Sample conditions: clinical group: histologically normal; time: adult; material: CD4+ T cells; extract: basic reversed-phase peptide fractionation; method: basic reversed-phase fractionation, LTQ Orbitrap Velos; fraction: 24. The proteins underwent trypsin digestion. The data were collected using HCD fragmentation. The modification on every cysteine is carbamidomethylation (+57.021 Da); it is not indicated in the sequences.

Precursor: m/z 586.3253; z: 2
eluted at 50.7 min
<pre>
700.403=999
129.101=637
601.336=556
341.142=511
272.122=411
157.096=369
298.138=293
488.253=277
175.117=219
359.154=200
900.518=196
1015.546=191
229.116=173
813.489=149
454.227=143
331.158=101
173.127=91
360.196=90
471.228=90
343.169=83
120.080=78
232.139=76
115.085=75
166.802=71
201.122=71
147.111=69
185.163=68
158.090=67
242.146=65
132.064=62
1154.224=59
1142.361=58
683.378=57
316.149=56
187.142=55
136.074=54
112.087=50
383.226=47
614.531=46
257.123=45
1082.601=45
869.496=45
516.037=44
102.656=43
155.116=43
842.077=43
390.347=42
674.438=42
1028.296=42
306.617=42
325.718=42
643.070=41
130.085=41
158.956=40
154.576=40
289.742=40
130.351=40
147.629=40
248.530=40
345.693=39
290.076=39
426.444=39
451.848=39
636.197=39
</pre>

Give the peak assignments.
{"y(1) +R": 175.117, "y(2) +G": 232.139, "y(3) +Q": 360.196, "y(4) +Q": 488.253, "y(5) +I": 601.336, "y(6) +V": 700.403, "y(7) +I": 813.489, "y(8) +S": 900.518, "y(9) +D": 1015.546, "b(1) +[+43.0058]-L": 157.096, "b(2) +D": 272.122, "b(3) +S": 359.154, "y(1)-NH3": 158.090, "y(3)-NH3": 343.169, "y(4)-NH3": 471.228, "y(6)-NH3": 683.378, "b(3)-H2O": 341.142, "b(4)-H2O": 454.227, "a(1)": 129.101, "a(3)": 331.158, "internal SI-CO": 173.127, "internal SI": 201.122, "internal IQ": 242.146, "internal QQ": 257.123, "internal DSI-H2O": 298.138, "internal DSI": 316.149, "R-NH3 immonium": 112.087}

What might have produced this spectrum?
[+43.0058]-LDSIVIQQGR, 99%

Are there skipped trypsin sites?
The peptide contains none.

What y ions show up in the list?
y1, y2, y3, y4, y5, y6, y7, y8 and y9.

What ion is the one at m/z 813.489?
It is y(7) at m/z 813.489: the last 7 residues (IVIQQGR), charge 1+.